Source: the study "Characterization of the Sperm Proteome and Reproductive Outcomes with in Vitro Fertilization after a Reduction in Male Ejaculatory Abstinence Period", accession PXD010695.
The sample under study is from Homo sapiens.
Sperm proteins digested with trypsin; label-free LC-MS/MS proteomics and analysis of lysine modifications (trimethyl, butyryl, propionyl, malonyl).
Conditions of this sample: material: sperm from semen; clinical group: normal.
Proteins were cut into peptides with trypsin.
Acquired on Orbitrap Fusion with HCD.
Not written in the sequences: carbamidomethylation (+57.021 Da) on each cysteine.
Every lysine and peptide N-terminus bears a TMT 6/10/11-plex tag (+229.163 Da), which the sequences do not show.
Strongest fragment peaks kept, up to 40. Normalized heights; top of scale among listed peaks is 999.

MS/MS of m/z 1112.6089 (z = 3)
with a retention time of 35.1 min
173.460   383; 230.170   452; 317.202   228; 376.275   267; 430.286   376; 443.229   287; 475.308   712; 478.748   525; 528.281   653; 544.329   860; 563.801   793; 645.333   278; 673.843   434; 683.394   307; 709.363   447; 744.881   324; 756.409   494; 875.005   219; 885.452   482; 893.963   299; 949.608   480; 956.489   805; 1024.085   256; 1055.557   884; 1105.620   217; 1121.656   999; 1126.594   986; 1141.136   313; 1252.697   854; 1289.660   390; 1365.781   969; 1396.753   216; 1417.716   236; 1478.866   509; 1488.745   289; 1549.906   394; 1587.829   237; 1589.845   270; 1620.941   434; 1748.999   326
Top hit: SINPDEAVAYGAAVQAAILMGDKSEK
Est. probability: 99%
Modified residues: only the fixed ones; Share of listed intensity explained: 75%; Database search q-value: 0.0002; Order taken from the database: P4-D5, G11-A12, G21-D22, K23-E25
Peaks accounted for: 376.275 y1 +K; 949.608 y4 +KSE; 475.308 y4^2; 1121.656 y6 +GD; 1252.697 y7 +M; 1365.781 y8 +L; 683.394 y8^2; 1478.866 y9 +I; 1549.906 y10 +A; 1620.941 y11 +A; 1748.999 y12 +Q; 875.005 y12^2; 1024.085 y16^2; 1105.620 y17^2 +Y; 1141.136 y18^2 +A; 1396.753 y23^2; 317.202 b1 +S; 430.286 b2 +I; 544.329 b3 +N; 756.409 b5 +PD; 885.452 b6 +E; 956.489 b7 +A; 1055.557 b8 +V; 1126.594 b9 +A; 1289.660 b10 +Y; 1417.716 b12 +GA; 1488.745 b13 +A; 1587.829 b14 +V; 230.170 tag ion